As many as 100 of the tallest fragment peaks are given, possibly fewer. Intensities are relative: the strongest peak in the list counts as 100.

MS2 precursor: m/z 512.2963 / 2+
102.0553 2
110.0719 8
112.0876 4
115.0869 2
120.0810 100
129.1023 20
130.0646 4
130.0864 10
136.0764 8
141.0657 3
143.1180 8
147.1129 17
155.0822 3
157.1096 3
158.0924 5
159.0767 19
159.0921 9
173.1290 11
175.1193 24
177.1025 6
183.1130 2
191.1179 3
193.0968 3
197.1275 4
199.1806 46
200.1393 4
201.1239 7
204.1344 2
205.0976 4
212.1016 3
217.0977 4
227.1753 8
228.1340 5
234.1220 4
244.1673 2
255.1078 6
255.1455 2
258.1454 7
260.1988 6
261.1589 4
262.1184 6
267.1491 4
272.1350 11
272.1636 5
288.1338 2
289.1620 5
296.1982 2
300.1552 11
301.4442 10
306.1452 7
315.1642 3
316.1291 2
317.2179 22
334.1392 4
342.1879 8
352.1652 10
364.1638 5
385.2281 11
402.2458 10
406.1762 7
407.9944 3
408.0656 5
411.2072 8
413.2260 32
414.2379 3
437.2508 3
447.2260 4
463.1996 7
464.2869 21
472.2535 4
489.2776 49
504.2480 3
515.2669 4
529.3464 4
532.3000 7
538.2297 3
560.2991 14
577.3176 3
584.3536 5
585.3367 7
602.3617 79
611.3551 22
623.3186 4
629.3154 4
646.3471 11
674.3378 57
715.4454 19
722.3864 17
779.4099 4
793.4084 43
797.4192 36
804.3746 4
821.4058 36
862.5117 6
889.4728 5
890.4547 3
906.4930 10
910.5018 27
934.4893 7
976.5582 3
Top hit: ILE(cam)FFGLK, very likely
Modified residues: carbamidomethylation on E3 | Molecular formula: C51H78N10O12 | Monoisotopic mass: 1022.5801 Da | Precursor error: -2.0 ppm | Explained intensity: 32% | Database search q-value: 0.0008 | Protein: Protein disulfide-isomerase (P4HB, A0A9L0RNA6) | Protein positions: 335-342 | Measured neutral mass: 1022.578 Da
Explained peaks: 120.0810 = imm(F), 129.1023 = y1-H2O, 130.0864 = y1-NH3, 147.1129 = y1, 199.1806 = a2, 227.1753 = b2, 260.1988 = y2, 317.2179 = y3, 352.1652 = int. FFG, 447.2260 = int. LE(cam)F, 464.2869 = y4, 538.2297 = int. E(cam)FFG, 611.3551 = y5, 779.4099 = y6-H2O, 797.4192 = y6, 910.5018 = y7

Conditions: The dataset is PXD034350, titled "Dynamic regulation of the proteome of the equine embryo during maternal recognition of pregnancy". Species sampled: Equus caballus. The study examines how the proteome and transcriptome of the equine embryo change during maternal recognition of pregnancy. Embryos were collected by uterine flushing from mares on days 10 to 13 after ovulation, and proteins were compared mainly between small (≤5 mm) and large (≥7 mm) embryos. Proteins were proteolysed with trypsin. Spectra from Q Exactive HF, fragmentation method HCD.